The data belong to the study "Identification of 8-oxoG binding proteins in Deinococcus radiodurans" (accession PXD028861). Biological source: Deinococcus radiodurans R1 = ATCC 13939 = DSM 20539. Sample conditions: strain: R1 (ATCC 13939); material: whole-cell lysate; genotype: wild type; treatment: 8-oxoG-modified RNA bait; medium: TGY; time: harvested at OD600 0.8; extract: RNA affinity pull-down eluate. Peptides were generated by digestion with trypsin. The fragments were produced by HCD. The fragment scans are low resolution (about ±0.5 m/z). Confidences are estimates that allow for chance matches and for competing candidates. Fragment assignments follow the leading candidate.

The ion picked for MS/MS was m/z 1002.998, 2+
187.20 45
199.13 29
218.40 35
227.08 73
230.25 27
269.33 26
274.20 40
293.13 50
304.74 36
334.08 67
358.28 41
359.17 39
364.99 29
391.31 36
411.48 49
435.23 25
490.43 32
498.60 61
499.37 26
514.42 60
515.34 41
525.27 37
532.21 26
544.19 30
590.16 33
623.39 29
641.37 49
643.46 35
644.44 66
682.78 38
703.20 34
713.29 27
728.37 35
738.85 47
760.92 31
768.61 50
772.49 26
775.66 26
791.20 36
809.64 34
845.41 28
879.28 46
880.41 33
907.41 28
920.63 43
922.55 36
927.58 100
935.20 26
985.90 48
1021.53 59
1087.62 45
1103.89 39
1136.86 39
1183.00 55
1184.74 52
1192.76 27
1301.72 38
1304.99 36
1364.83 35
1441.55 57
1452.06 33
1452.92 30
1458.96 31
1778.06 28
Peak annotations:
mz,ion
922.55,y8
1021.53,y9
1136.86,y10
1364.83,y12
682.78,y12++
775.66,y14++
641.37,b6
623.39,b6-H2O
Putative peptide: DLPEVSDLDVINFSGQTR
Conf.: 90%
Could also be: nothing close
Chemical formula: C86H137N23O32
Share of listed intensity explained: 12%
From protein: peptidoglycan glycosyltransferase (DR_0479, Q9RX36)
Location: 75-92
Protein's organism: Deinococcus radiodurans
Observed mass: 2003.981 Da
Order not fixed by the main ion series: D1-E4, V5-S6, D7-L8, I11-R18